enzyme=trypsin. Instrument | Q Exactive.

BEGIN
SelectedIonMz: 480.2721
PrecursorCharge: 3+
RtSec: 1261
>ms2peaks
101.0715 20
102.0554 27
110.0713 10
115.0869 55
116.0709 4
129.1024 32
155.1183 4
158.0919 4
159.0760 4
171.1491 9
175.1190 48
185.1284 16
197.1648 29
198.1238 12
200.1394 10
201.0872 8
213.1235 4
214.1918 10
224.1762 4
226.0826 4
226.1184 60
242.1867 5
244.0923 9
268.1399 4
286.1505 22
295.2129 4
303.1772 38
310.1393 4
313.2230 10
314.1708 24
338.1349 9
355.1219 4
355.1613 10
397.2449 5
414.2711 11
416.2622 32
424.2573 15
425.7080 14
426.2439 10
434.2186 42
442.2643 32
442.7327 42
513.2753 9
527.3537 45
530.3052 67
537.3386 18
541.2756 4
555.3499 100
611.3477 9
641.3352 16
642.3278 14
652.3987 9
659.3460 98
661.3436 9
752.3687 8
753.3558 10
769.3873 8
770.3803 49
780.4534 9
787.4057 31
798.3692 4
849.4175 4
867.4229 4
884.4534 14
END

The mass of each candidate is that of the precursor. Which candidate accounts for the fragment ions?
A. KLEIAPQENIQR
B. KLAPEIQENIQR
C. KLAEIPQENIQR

C - KLAEIPQENIQR. Matches among the b and y ions: 12 for A, 10 for B and 14 for C.

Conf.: confident
Peak assignments:
101.0715: imm. Q
102.0554: imm. E
158.0919: y1-NH3
175.1190: y1
185.1284: LA internal
198.1238: PQ-CO internal
201.0872: AE internal
213.1235: b4-NH3++
214.1918: a2
224.1762: b2-H2O
226.0826: EN-H2O internal
226.1184: PQ internal
242.1867: b2
244.0923: EN internal
286.1505: y2-NH3
295.2129: b3-H2O
303.1772: y2
313.2230: b3
314.1708: LAE internal
355.1613: PQE internal
414.2711: a4
416.2622: y3
424.2573: b4-H2O
434.2186: y7-NH3++
442.2643: b4
442.7327: y7++
513.2753: y4-NH3
527.3537: a5
530.3052: y4
537.3386: b5-H2O
555.3499: b5
641.3352: y5-H2O
642.3278: y5-NH3
652.3987: b6
659.3460: y5
769.3873: y6-H2O
770.3803: y6-NH3
780.4534: b7
787.4057: y6
867.4229: y7-NH3
884.4534: y7